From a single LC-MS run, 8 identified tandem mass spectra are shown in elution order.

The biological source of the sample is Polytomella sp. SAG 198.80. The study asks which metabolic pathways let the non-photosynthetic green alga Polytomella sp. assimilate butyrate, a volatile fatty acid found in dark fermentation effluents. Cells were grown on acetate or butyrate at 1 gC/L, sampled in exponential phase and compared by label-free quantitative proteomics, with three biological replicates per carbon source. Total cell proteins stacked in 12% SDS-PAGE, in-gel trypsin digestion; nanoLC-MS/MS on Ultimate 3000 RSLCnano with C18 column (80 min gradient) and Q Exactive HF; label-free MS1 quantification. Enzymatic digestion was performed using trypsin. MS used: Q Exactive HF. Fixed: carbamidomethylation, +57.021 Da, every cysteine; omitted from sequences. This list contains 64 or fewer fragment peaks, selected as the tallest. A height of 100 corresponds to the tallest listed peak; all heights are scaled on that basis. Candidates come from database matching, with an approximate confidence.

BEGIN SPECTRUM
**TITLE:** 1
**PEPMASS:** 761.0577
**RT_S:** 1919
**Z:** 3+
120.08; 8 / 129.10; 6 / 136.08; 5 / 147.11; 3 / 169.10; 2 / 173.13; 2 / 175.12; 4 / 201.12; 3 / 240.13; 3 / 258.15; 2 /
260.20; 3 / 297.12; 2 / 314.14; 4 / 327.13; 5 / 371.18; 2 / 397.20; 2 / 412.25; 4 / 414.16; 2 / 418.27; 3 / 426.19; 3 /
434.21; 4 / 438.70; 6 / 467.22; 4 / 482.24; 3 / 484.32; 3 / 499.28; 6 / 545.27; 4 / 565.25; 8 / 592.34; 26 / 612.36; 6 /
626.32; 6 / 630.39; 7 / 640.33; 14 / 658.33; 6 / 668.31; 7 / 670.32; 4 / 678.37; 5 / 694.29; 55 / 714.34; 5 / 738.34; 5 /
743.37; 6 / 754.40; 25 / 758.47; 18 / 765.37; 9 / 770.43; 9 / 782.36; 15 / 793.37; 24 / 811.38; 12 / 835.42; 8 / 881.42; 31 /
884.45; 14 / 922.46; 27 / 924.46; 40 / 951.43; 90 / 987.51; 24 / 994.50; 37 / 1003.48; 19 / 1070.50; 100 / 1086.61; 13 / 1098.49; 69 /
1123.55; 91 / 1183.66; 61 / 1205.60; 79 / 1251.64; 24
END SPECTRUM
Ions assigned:
y1: 147.11
y2: 260.20
y5: 630.39
y6: 758.47
y9: 1086.61
y10: 1183.66
y10²⁺: 592.34
b4: 434.21
b5: 565.25
b6: 694.29
b7: 793.37
b9: 951.43
b10: 1098.49
y1-H2O: 129.10
y4-NH3: 484.32
y5-H2O: 612.36
b8-H2O²⁺: 438.70
b9-H2O²⁺: 467.22
a10: 1070.50
VTG-H2O internal: 240.13
VTG internal: 258.15
PND internal: 327.13
PNDV internal: 426.19
KEQI internal: 499.28
immonium F: 120.08
immonium Y: 136.08
Putative peptide: RGGYMEVTGFPNDVKEQIIK, 0.99
PTMs: none; Neutral mass: 2280.151 Da

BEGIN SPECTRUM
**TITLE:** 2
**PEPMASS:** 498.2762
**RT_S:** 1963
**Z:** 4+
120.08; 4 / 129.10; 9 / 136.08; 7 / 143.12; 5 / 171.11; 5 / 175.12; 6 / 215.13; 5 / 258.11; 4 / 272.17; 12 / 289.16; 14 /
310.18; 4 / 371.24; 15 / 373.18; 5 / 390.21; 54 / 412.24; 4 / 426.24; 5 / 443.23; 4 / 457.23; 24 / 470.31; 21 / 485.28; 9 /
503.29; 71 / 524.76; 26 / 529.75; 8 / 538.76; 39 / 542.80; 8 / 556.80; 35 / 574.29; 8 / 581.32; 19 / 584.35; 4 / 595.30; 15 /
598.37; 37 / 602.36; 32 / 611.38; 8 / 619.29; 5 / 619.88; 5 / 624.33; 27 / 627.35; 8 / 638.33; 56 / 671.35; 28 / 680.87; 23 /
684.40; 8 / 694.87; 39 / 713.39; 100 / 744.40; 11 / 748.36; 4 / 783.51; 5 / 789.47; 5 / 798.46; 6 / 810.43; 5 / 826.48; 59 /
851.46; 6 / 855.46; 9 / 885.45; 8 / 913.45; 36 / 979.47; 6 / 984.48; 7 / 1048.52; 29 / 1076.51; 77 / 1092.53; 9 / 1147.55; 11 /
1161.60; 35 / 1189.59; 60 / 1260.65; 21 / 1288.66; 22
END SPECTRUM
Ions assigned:
y1: 175.12
y3: 289.16
y4: 390.21
y5: 503.29
y6: 602.36
b11²⁺: 556.80
b12²⁺: 638.33
b13²⁺: 694.87
b14²⁺: 744.40
b16²⁺: 851.46
y4-NH3: 373.18
y5-H2O: 485.28
y6-H2O: 584.35
y15-NH3²⁺: 810.43
immonium F: 120.08
immonium Y: 136.08
Putative peptide: KAPGTEGRPFAYLVLTGGR, 0.90
PTMs: none; Protein match: Cytochrome b-c1 complex subunit Rieske, mitochondrial (PPAR00522_LOCUS325, A0A7S0UN45); Neutral mass: 1989.076 Da

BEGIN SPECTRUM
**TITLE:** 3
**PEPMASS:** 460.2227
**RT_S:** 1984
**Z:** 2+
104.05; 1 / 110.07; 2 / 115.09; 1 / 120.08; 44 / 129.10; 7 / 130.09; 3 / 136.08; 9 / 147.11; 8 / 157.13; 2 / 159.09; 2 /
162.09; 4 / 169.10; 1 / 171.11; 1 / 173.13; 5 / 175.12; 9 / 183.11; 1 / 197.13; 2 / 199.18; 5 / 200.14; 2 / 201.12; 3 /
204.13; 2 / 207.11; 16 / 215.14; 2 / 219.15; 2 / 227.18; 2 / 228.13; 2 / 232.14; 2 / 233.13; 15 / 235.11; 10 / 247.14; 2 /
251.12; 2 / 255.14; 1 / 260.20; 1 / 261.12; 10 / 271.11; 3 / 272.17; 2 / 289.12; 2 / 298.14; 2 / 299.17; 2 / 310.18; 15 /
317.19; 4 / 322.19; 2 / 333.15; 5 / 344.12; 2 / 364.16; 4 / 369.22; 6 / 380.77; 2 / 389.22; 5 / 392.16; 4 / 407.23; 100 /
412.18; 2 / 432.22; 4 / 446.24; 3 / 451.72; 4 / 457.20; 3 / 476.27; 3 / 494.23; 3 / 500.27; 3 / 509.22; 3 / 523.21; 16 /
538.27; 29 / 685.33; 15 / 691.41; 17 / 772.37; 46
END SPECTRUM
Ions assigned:
y1: 147.11
y2: 310.18
y3: 407.23
y4: 538.27
y5: 685.33
y6: 772.37
b2: 235.11
y1-H2O: 129.10
y1-NH3: 130.09
y3-H2O: 389.22
y4-NH3²⁺: 261.12
b3-H2O: 364.16
a2: 207.11
MPY internal: 392.16
immonium M: 104.05
immonium F: 120.08
immonium Y: 136.08
Putative peptide: FSFMPYK, 0.99
PTMs: none; Protein match: CRM domain-containing protein (PPAR00522_LOCUS16781, A0A7S0V9B6); Neutral mass: 918.431 Da

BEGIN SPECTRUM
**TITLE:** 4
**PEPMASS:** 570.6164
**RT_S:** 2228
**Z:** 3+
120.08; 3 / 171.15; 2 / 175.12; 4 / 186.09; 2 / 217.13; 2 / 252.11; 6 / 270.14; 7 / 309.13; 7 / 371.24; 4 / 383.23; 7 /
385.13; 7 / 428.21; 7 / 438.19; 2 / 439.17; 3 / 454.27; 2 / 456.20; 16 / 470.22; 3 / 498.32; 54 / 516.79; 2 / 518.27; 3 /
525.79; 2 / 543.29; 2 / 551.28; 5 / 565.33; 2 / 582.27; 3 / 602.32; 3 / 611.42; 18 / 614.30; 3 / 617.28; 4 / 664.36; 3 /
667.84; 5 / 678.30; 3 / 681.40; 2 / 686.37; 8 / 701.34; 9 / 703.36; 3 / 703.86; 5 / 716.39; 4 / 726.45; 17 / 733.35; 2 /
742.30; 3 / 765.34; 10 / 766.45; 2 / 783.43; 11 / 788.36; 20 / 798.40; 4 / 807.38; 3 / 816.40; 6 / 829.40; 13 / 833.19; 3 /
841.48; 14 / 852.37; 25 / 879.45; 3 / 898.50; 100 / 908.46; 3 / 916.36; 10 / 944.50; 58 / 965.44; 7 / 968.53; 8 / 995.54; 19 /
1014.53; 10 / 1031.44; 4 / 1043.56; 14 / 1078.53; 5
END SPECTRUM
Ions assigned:
y1: 175.12
y4: 582.27
y5: 742.30
y7: 916.36
b2: 186.09
b7: 681.40
b10: 968.53
y3-CH4SO: 371.24
y4-CH4SO: 518.27
y5-CH4SO: 678.30
y7-CH4SO: 852.37
y9-CH4SO: 1078.53
b5-NH3: 438.19
b6-NH3: 551.28
b7-NH3: 664.36
Putative peptide: ANPTALLLSSCM(+15.99)M(+15.99)LR, 0.90
PTMs: oxidation on M12 and oxidation on M13; Protein match: Isopropylmalate dehydrogenase-like domain-containing protein (PPAR00522_LOCUS17778, A0A7S0VFD1); Neutral mass: 1708.827 Da

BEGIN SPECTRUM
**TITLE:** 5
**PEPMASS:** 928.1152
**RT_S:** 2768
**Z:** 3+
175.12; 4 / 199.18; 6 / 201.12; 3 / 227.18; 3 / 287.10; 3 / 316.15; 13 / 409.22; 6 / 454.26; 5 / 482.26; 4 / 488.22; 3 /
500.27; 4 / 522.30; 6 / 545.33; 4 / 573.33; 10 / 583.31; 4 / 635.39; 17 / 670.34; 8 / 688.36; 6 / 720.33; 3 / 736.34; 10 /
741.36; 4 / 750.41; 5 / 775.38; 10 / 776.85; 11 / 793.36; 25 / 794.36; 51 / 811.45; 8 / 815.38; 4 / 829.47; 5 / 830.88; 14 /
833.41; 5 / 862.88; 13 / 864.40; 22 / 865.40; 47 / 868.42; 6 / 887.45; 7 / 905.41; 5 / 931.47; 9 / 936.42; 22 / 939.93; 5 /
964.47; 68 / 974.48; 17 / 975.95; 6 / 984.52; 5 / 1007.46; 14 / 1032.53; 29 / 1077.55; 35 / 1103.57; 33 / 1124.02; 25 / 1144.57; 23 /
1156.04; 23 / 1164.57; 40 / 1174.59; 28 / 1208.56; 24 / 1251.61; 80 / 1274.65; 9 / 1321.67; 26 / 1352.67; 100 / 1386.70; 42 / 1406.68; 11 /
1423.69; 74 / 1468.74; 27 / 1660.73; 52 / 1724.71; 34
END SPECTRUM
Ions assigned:
y1: 175.12
y3: 409.22
y4: 522.30
y5: 635.39
y6: 750.41
y10: 1208.56
y13²⁺: 776.85
y15²⁺: 862.88
y16²⁺: 936.42
y18²⁺: 1007.46
y21²⁺: 1156.04
b2: 227.18
y10-CH4SO: 1144.57
y15-CH4SO²⁺: 830.88
b5-H2O: 454.26
a2: 199.18
Putative peptide: LLGSTPSLAAFGDNTESM(+15.99)SHDLLFSR, 0.90
PTMs: oxidation on M18; Protein match: Mitochondrial-processing peptidase subunit alpha (PPAR00522_LOCUS2556, A0A7S0UQ24); Neutral mass: 2781.324 Da

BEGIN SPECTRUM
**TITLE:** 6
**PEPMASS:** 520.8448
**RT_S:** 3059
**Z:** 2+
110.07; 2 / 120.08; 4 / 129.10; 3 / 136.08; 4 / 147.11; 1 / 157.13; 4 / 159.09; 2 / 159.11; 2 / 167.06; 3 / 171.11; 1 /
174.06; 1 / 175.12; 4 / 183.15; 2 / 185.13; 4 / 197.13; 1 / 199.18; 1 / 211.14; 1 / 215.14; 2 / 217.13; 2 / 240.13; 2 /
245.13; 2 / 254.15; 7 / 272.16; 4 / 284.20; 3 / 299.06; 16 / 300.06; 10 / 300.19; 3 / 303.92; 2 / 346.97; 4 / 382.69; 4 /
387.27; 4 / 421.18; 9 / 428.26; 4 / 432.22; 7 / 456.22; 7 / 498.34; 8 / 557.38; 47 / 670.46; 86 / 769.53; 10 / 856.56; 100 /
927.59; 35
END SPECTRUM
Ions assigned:
y1: 175.12
y3: 387.27
y5: 557.38
y6: 670.46
y7: 769.53
y8: 856.56
b2: 185.13
b3: 272.16
b3-H2O: 254.15
a2: 157.13
LG internal: 171.11
LGL internal: 284.20
SVL internal: 300.19
Putative peptide: LASVLGLLVR, 0.99
PTMs: none; Protein match: Protein kinase domain-containing protein (PPAR00522_LOCUS12303, A0A7S0YL73); Neutral mass: 1039.675 Da

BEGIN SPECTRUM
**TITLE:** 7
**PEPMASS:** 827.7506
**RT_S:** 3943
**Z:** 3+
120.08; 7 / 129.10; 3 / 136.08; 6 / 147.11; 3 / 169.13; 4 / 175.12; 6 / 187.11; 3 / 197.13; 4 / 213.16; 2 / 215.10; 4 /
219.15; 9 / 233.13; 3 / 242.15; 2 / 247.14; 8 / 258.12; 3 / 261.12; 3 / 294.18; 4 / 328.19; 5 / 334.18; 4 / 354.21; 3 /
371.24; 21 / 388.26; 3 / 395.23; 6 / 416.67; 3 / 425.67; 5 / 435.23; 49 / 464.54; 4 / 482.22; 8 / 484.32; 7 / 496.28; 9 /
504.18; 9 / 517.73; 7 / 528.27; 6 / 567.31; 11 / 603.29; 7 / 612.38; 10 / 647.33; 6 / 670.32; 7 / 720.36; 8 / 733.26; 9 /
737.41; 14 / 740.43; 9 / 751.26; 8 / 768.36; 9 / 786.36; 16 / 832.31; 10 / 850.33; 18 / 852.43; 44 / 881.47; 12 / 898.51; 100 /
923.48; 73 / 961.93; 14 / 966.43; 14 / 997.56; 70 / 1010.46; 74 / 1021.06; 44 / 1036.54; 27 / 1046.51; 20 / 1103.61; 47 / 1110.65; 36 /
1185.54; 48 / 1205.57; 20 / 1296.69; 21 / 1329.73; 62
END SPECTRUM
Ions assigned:
y1: 147.11
y3: 395.23
y4: 496.28
y5: 567.31
y7: 737.41
y9: 923.48
y12: 1296.69
b2: 258.12
b8: 786.36
b12: 1185.54
y1-H2O: 129.10
b8-H2O: 768.36
GLA internal: 242.15
immonium F: 120.08
Putative peptide: AWGDSLGVGENVLM(+15.99)LADGLATFTK, 0.90
PTMs: oxidation on M14; Neutral mass: 2480.230 Da

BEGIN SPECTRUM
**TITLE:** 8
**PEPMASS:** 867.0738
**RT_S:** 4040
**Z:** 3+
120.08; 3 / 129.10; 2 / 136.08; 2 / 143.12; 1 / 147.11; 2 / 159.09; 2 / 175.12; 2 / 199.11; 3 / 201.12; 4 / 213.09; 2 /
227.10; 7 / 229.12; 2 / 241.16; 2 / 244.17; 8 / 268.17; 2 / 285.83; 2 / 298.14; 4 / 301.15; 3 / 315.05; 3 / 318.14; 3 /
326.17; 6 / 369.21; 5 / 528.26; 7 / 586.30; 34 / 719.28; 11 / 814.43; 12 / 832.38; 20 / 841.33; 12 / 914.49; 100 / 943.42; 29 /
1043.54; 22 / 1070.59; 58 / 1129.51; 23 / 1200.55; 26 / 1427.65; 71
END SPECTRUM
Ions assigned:
y1: 147.11
y2: 244.17
y5: 586.30
y8: 943.42
y9: 1129.51
y10: 1200.55
b2: 229.12
b3: 326.17
y1-H2O: 129.10
a2: 201.12
PEA internal: 298.14
immonium W: 159.09
Putative peptide: DLPEVMMMLIPEAWQNDPNMPK, 0.90
PTMs: none; Neutral mass: 2598.200 Da